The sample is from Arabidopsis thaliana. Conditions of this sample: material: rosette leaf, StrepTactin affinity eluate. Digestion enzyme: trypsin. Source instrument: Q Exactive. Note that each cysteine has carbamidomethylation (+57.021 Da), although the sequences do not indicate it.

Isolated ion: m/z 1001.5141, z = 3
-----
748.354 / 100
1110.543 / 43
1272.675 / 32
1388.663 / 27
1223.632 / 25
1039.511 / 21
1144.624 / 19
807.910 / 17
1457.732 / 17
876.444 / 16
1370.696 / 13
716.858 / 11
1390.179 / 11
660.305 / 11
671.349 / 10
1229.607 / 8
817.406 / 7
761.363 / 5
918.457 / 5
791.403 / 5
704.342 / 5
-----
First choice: IIGFDNTRQVQCISFIAYKPPSFTEA
P(correct): 90%
Modified residues: only the fixed ones; Formula: C137H208N34O40S; Monoisotopic mass: 3001.5008 Da; Intensity explained: 84%; Backbone bonds with an ion: 11 of 25; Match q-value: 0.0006
Peak annotations:
-----
748.354 / 100 y7
1110.543 / 43 y10
1272.675 / 32 b11
1388.663 / 27 y24(2+)
1223.632 / 25 y11
1039.511 / 21 y9
1144.624 / 19 b10
807.910 / 17 b14-H2O(2+)
1457.732 / 17 y13
876.444 / 16 y8
1370.696 / 13 y12
716.858 / 11 b12(2+)
1390.179 / 11 none
660.305 / 11 none
671.349 / 10 none
1229.607 / 8 none
817.406 / 7 none
761.363 / 5 none
918.457 / 5 none
791.403 / 5 none
704.342 / 5 none
-----